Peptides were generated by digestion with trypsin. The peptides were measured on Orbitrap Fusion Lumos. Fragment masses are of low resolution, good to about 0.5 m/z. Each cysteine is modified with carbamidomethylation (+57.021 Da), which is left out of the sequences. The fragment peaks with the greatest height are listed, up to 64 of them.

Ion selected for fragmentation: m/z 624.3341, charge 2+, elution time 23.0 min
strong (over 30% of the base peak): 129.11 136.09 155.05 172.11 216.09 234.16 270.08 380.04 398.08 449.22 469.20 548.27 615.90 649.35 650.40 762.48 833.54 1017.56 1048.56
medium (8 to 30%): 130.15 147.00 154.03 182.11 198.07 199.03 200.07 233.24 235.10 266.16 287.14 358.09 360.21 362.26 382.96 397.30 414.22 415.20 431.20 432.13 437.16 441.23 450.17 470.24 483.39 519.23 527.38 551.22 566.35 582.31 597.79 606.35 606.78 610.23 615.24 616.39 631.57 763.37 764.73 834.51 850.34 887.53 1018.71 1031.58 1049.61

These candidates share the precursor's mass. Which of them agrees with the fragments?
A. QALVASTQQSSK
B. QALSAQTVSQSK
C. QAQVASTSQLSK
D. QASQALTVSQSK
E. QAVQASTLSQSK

D: QASQALTVSQSK. Match counts for b and y ions: 7 for A, 8 for B, 4 for C, 12 for D and 6 for E.

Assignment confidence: 0.99
Fragment ions: 449.22 [y4], 129.11 [y1-H2O], 649.35 [y6], 833.54 [y8], 469.20 [b5-NH3], 548.27 [y5], 762.48 [y7], 234.16 [y2], 398.08 [b4-NH3], 270.08 [b3-NH3], 1048.56 [y10], 172.11 [a2], 615.24 [precursor-H2O 2+], 431.20 [y4-H2O], 763.37 [y7 iso1], 200.07 [b2], 287.14 [b3], 450.17 [y4 iso1], 362.26 [y3], 834.51 [y8 iso1], 470.24 [b5-NH3 iso1], 582.31 [b6-NH3], 182.11 [b2-H2O], 147.00 [y1], 415.20 [b4], 1031.58 [y10-NH3]